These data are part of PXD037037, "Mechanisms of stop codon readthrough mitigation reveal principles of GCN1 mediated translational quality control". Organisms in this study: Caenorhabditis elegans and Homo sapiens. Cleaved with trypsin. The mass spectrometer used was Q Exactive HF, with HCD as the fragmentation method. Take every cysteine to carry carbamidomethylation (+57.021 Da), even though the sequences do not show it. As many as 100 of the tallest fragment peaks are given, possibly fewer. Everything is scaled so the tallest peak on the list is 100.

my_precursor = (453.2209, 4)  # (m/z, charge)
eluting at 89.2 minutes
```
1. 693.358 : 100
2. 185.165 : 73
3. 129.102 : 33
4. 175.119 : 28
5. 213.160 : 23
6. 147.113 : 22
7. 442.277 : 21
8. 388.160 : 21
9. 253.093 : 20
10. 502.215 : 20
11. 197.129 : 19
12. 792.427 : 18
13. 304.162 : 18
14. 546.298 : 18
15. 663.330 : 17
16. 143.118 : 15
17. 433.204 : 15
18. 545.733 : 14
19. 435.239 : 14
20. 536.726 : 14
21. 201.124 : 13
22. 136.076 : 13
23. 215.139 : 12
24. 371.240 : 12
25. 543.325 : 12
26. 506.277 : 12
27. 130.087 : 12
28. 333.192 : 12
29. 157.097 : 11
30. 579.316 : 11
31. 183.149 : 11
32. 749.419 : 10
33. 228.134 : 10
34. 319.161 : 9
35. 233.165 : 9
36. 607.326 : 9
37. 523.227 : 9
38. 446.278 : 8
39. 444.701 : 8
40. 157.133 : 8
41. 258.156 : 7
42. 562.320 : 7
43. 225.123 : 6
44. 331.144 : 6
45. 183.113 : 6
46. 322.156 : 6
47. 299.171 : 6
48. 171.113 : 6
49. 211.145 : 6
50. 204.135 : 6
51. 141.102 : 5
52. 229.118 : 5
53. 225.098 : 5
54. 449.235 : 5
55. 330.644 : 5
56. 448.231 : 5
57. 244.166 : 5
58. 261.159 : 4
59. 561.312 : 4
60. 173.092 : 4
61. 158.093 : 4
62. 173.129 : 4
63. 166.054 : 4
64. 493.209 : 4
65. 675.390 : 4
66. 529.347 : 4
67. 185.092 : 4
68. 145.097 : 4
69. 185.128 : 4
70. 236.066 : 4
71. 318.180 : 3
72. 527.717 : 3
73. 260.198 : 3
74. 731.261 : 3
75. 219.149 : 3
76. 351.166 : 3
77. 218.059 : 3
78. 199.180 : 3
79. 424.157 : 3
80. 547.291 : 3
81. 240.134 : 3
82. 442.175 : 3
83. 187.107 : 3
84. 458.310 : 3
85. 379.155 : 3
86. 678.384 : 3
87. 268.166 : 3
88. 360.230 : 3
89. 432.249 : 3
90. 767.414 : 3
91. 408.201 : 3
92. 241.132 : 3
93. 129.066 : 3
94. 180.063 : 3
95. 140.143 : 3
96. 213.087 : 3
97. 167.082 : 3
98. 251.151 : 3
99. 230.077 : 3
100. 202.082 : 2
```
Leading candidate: DHGNVHDLDSLTALM(ox)R, 99%
Modifications: oxidation on M15
Molecular formula: C74H120N24O27S
Error: +3.8 ppm
Share of listed intensity explained: 28%
Backbone bonds with an ion: 13 of 15
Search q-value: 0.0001
Peak assignments:
mz,ion
175.119,y1+
322.156,y2+
435.239,y3+
506.277,y4+
607.326,y5+
304.162,y5++
253.093,b2+
424.157,b4+
523.227,b5+
330.644,b6++
388.160,b7++
444.701,b8++
502.215,b9++
545.733,b10++
158.093,y1-NH3+
258.156,y2-CH4SO+
371.240,y3-CH4SO+
442.277,y4-CH4SO+
543.325,y5-CH4SO+
379.155,b7-H2O++
493.209,b9-H2O++
536.726,b10-H2O++
225.098,a2+
408.201,internal-HGNV